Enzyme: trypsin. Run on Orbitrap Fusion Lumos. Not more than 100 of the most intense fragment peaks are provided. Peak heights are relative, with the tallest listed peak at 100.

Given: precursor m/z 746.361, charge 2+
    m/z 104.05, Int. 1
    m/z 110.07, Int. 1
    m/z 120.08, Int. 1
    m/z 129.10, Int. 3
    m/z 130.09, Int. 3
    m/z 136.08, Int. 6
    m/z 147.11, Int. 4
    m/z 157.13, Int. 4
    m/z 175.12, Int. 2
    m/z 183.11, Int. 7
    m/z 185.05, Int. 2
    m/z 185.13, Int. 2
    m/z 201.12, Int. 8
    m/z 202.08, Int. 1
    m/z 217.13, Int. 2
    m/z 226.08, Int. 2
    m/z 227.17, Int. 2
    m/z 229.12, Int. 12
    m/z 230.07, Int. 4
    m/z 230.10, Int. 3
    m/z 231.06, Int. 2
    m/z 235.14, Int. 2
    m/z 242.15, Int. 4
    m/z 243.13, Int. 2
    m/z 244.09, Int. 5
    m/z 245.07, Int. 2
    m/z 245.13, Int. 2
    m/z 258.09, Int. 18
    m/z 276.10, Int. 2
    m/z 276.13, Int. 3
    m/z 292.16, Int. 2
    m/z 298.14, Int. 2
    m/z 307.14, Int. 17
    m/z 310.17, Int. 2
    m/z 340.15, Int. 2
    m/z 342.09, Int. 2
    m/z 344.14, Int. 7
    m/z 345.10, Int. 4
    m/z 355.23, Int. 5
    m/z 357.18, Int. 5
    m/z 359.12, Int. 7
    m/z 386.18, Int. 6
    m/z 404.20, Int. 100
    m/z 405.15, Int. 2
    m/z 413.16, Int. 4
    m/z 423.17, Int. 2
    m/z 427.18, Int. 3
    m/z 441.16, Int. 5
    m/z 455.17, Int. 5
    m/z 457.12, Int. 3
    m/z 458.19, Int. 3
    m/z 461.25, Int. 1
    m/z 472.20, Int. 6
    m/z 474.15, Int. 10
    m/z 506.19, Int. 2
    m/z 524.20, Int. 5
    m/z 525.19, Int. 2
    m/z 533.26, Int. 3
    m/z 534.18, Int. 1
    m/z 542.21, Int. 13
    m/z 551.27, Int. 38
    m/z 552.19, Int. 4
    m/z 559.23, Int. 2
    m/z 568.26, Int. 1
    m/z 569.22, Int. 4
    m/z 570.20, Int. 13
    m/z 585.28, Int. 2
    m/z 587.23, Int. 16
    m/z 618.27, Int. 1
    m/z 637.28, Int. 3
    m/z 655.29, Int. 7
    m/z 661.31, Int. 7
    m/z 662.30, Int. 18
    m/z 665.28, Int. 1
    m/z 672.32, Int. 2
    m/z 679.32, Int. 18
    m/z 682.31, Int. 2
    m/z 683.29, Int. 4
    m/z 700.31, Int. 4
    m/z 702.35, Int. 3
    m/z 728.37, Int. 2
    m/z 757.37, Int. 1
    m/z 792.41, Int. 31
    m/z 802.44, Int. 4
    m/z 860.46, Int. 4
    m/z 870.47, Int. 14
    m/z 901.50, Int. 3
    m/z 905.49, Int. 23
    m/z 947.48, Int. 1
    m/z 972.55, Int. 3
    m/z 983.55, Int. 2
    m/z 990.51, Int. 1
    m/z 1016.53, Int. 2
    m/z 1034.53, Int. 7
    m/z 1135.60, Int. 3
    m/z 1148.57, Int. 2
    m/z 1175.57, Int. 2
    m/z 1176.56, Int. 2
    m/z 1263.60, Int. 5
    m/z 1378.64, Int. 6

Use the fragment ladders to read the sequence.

The precursor, m/z 746.361 with charge state 2+, has neutral mass 1490.707 Da.

In the y series, reading runs from the C-terminus and begins at water plus a proton (19.018):
y1 147.11: +128.09 = K
y2 307.14: +160.03 = C(+57.02)
y3 404.20: +97.06 = P
y4 551.27: +147.07 = F
y5 679.32: +128.05 = Q
y6 792.41: +113.09 = L/I
y7 905.49: +113.08 = L/I
y8 1034.53: +129.04 = E
y9 1148.57: +114.04 = N
y10 1263.60: +115.03 = D
y11 1378.64: +115.04 = D
From the last y ion to the intact peptide (MH+): 113.07 = L/I

b series, reading in from the N-terminus, initial value a proton (1.007):
b2 229.12: +228.11 = tentatively D + L/I, or E + V, or M + P, order unknown
b3 344.14: +115.02 = D
b4 458.19: +114.05 = N
b5 587.23: +129.04 = E
b6 700.31: +113.08 = L/I

The spectrum is assigned to LDDNELIQFPC[Carbamidomethyl]K, calculated mass 1490.708 Da. The mass differences alone cannot distinguish L from I.

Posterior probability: 0.99
Ion assignments: F immonium = 120.08, y1-H2O = 129.10, y1-NH3 = 130.09, y1 = 147.11, a2 = 201.12, internal FP-CO = 217.13, internal NE-H2O = 226.08, internal LI = 227.17, b2 = 229.12, internal PC[Carbamidomethyl]-CO = 230.10, internal DD = 231.06, internal IQ = 242.15, internal EL = 243.13, internal NE = 244.09, internal FP = 245.13, internal PC[Carbamidomethyl] = 258.09, internal QF = 276.13, y2 = 307.14, b3 = 344.14, internal DDN = 345.10, internal LIQ = 355.23, internal NEL = 357.18, internal DNE = 359.12, y3-H2O = 386.18, y3 = 404.20, b4-NH3 = 441.16, b4 = 458.19, internal DNEL = 472.20, internal DDNE = 474.15, y4 = 551.27, a5 = 559.23, b5-H2O = 569.22, b5-NH3 = 570.20, b5 = 587.23, y5-NH3 = 662.30, a6 = 672.32, y5 = 679.32, b6-H2O = 682.31, b6-NH3 = 683.29, b6 = 700.31, y6 = 792.41, y7 = 905.49, y8-H2O = 1016.53, y8 = 1034.53, y9 = 1148.57, y10 = 1263.60, y11 = 1378.64